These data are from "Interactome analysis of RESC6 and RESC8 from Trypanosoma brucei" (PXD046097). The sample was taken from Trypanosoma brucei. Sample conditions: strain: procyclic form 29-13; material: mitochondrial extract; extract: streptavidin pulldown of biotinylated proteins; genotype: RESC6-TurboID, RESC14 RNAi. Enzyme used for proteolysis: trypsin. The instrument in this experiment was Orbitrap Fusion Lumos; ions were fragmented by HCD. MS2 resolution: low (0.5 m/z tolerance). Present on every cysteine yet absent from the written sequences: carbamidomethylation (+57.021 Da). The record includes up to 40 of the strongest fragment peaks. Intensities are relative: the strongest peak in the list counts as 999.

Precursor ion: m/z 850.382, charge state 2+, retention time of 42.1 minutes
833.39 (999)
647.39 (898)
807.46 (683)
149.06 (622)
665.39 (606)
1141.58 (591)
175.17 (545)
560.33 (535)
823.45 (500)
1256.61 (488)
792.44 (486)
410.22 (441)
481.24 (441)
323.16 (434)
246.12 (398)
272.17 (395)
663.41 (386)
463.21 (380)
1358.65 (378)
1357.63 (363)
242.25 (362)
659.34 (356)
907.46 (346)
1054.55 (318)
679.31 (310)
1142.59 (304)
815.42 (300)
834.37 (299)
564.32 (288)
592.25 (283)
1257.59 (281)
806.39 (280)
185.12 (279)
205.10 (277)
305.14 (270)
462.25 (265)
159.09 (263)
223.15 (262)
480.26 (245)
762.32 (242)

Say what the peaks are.
175.17	y1
246.12	y2
663.41	y6
792.44	y7
907.46	y8
1054.55	y9
1141.58	y10
1256.61	y11
1357.63	y12
679.31	y12^2+
242.25	b3
1142.59	y10 isotope
1257.59	y11 isotope
1358.65	y12 isotope

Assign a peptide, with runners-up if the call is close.
AGLTTDSFDESCAVAR
Estimated confidence: confident, 99%

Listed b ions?
b3.

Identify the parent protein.
Uncharacterized protein (Tb10.70.7900, Q38CJ5), residues 129 to 144.

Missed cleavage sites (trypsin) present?
None were missed.

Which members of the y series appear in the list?
y1, y2, y6, y7, y8, y9, y10, y11 and y12.